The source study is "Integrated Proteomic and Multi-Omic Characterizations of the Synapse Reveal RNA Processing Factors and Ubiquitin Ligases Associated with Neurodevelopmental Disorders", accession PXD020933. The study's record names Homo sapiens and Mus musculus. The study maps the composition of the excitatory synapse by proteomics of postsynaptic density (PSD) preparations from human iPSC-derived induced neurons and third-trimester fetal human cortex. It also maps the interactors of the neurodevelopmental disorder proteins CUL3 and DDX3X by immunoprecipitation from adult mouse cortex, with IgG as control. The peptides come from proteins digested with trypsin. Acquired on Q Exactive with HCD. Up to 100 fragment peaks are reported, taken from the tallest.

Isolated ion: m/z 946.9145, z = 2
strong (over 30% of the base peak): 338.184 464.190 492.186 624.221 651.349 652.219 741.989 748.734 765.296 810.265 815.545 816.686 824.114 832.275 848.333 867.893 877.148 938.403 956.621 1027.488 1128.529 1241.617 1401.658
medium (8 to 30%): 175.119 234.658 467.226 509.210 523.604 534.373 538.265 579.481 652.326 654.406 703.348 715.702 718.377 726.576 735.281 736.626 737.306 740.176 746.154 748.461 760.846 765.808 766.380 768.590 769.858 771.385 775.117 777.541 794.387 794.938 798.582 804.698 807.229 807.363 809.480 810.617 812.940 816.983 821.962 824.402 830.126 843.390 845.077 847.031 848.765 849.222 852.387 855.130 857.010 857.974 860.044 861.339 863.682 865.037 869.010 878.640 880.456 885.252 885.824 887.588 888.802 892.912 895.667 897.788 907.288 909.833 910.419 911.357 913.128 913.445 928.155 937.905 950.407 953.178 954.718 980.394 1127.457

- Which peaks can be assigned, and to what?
  * 175.119 = y1
* 338.184 = y2
* 464.190 = a4
* 467.226 = y3
* 492.186 = b4
* 538.265 = y4
* 624.221 = a5
* 651.349 = y5
* 652.219 = b5
* 737.306 = a6
* 760.846 = y12-H2O^2
* 765.296 = b6
* 766.380 = y6
* 769.858 = y12^2
* 848.333 = b7-H2O
* 913.445 = y7
* 937.905 = precursor-H2O^2
* 938.403 = precursor-NH3^2
* 980.394 = b8
* 1027.488 = y8
* 1127.457 = b9
* 1128.529 = y9
* 1241.617 = y10
* 1401.658 = y11

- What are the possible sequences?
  {"[Gln->pyro-Glu]-QNEHC[Carbamidomethyl]LTNFDLAEYR": 0.99}

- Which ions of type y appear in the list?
  y1, y2, y3, y4, y5, y6, y7, y8, y9, y10, y11 and y12.

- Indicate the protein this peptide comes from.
  Unconventional myosin-Va (MYO5A, Q9Y4I1, Homo sapiens), residues 1585 to 1599; the same sequence is also encoded elsewhere (other genes: 1).